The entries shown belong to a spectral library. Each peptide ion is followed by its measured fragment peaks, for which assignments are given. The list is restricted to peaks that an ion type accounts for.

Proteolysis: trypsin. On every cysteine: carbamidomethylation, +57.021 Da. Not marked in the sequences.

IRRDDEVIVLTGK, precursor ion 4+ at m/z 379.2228
  129.103 ... 14 [y1-H2O]
  130.086 ... 13 [y1-NH3]
  147.113 ... 22 [y1]
  204.135 ... 30 [y2]
  305.183 ... 11 [y3]
  328.678 ... 40 [b5^2]
  418.267 ... 14 [y4]
  442.730 ... 29 [b7^2]
  499.274 ... 9 [b8^2]
  785.390 ... 100 [b6]
Chance of being right: 99%